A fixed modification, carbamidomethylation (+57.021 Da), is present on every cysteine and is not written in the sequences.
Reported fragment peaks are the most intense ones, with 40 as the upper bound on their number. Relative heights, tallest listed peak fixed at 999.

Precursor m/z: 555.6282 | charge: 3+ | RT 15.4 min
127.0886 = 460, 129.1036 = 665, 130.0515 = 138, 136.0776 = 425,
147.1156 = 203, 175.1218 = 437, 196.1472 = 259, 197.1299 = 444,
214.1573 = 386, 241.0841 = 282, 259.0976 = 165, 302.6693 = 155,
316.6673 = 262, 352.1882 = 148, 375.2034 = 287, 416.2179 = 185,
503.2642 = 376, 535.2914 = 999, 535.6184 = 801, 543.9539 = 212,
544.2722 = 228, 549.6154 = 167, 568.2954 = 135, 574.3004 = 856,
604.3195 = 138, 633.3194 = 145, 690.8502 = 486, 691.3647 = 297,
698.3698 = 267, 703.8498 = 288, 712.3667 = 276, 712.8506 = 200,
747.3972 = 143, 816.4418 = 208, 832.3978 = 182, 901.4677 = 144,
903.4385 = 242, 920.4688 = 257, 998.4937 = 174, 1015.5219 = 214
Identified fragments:
175.12,y_1 +R
375.20,y_3 +AE
503.26,y_4 +Q
574.30,y_5 +A
816.44,y_7 +AK[Carbamyl]
712.37,y_13^2
920.47,b_9
568.30,y_10-NH3^2
703.85,y_13-NH3^2
316.67,b_6-H2O^2
352.19,b_7-H2O^2
832.40,b_8-NH3
416.22,b_8-H2O^2
903.44,b_9-NH3
214.16,a_2
Peptide matches: {"QLAEAHAQAK[Carbamyl]AQAER": "probable, 90%"}
Elemental formula: C68H113N25O24
Theoretical neutral mass: 1663.8390 Da
Precursor mass error: +14.2 ppm
Matched intensity: 37%
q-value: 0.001
Source protein: Plectin (PLEC, Q15149)
Organism: Homo sapiens
Precursor neutral mass: 1663.863 Da
Order not shown by the fragments: Q1-L2, A3-Q8, A13-E14

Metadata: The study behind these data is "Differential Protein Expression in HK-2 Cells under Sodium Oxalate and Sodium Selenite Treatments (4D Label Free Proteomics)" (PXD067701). The sample material stems from Homo sapiens. Conditions of this sample: strain: HK-2; material: cells. For digestion, trypsin was used. Acquisition: HCD on Q Exactive.